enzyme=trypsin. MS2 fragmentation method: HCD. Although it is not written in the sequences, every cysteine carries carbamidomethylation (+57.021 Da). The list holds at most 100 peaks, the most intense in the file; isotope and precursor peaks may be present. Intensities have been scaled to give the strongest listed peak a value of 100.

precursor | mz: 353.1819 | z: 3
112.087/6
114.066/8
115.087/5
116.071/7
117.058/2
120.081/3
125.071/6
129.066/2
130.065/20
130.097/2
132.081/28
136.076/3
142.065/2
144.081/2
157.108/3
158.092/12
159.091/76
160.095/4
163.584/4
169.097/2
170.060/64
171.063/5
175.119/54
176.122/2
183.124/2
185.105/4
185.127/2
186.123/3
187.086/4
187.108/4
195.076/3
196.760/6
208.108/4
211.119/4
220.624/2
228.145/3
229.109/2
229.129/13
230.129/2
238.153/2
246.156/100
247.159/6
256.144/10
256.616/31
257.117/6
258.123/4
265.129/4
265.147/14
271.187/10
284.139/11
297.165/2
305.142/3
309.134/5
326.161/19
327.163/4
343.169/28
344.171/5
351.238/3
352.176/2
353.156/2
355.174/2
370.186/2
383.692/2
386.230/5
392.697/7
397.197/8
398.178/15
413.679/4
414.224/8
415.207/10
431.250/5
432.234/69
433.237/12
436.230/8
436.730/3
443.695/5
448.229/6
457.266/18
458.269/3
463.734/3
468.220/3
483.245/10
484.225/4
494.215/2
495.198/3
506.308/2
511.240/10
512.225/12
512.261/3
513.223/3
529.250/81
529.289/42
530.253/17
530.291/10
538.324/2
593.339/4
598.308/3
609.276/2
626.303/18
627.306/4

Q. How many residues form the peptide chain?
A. Peptide length = 8 residues.

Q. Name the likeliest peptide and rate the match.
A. WRADPWAR, probability 99%

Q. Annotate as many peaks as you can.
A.
m/z 112.087: imm(R-NH3)
m/z 157.108: y1-H2O
m/z 158.092: y1-NH3
m/z 159.091: imm(W)
m/z 160.095: imm(W) M+1
m/z 163.584: b2-NH3^2
m/z 175.119: y1
m/z 176.122: y1 M+1
m/z 208.108: y3-NH3^2
m/z 228.145: y2-H2O
m/z 229.129: y2-NH3
m/z 230.129: int WA-CO
m/z 246.156: y2
m/z 247.159: y2 M+1
m/z 256.144: int PW-CO
m/z 256.616: b4-NH3^2
m/z 257.117: b4-NH3^2 M+1
m/z 258.123: int WA
m/z 265.129: b4^2
m/z 265.147: y4^2
m/z 284.139: int PW
m/z 305.142: b5-NH3^2
m/z 326.161: b2-NH3
m/z 327.163: b2-NH3 M+1
m/z 343.169: int RAD
m/z 344.171: int RAD M+1
m/z 355.174: int PWA
m/z 386.230: a3
m/z 397.197: b3-NH3
m/z 398.178: b6-NH3^2
m/z 414.224: b3
m/z 415.207: y3-NH3
m/z 432.234: y3
m/z 433.237: y3 M+1
m/z 436.230: y7^2
m/z 436.730: y7^2 M+1
m/z 511.240: b4-H2O
m/z 512.225: b4-NH3
m/z 512.261: y4-NH3
m/z 529.250: b4
m/z 529.289: y4
m/z 530.253: b4 M+1
m/z 530.291: y4 M+1
m/z 598.308: a5
m/z 609.276: b5-NH3
m/z 626.303: b5
m/z 627.306: b5 M+1

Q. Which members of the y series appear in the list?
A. y1, y2, y3, y4 and y7.

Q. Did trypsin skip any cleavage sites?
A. 1 missed: after R2.